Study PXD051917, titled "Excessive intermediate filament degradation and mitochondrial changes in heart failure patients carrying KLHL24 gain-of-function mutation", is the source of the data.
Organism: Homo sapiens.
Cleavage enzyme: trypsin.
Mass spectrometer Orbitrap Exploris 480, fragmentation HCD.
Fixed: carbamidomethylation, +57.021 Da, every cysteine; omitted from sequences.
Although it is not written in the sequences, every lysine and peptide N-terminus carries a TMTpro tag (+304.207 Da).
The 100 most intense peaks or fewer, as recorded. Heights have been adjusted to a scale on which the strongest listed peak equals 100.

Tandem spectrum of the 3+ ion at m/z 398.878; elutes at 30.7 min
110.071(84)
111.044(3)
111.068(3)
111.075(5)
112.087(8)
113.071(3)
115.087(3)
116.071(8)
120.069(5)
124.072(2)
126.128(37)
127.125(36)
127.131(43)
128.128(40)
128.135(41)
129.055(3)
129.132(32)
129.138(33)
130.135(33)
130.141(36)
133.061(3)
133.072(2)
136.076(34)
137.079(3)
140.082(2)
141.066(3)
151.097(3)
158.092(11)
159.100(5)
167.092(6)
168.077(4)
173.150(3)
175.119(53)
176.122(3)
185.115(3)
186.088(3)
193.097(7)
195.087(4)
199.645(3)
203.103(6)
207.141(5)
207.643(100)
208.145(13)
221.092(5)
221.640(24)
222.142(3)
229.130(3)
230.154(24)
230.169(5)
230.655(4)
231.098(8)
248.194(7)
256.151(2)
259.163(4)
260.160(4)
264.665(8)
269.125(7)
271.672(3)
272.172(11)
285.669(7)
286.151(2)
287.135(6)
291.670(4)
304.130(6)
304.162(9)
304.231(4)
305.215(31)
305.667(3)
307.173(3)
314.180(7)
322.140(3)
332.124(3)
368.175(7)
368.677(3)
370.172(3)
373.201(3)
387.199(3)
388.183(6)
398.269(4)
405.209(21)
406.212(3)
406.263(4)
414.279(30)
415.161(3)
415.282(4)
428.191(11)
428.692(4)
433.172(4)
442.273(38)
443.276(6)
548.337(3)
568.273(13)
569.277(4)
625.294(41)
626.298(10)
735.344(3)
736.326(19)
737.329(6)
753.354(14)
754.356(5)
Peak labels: y1 175.12 | y2 304.16 | y3 405.21 | y4 568.27 | y5 625.29 | y6 753.35 | b1 442.27 | b1(2+) 221.64 | b2(2+) 285.67 | b3(2+) 314.18 | y1-NH3 158.09 | y2-H2O 286.15 | y2-NH3 287.14 | y3-H2O 387.20 | y3-NH3 388.18 | y6-H2O 735.34 | y6-NH3 736.33 | y6-H2O(2+) 368.18 | b3-NH3(2+) 305.67 | a1 414.28 | internal QG 186.09 | internal GY-CO 193.10 | internal TE-CO 203.10 | internal GY 221.09 | internal TE 231.10 | internal GYT-H2O 304.13 | internal GYT 322.14 | imm H 110.07 | imm R-NH3 112.09 | imm Y 136.08 | tag ion 305.22 | reporter 126.13 | reporter 127.13 | reporter 127.13 | reporter 128.13 | reporter 128.14 | reporter 129.13 | reporter 129.14 | reporter 130.14 | reporter 130.14 | imm H M+1 111.08 | imm Y M+1 137.08 | y1 M+1 176.12 | b1(2+) M+1 222.14 | y6-H2O(2+) M+1 368.68 | y3 M+1 406.21 | a1 M+1 415.28 | b1 M+1 443.28 | y4 M+1 569.28 | y5 M+1 626.30 | y6-NH3 M+1 737.33 | y6 M+1 754.36
First choice: HQGYTER
Est. probability: 99%
Mods: only the fixed ones; Molecular formula: C45[13C]7H80N14[15N]2O16; Calculated mass: 1193.6114 Da; Intensity explained: 74%; Source protein: Ufm1-specific protease 2 (UFSP2, Q9NUQ7); Protein's organism: Homo sapiens; Neutral mass: 1193.612 Da; Residues the ladder does not order: none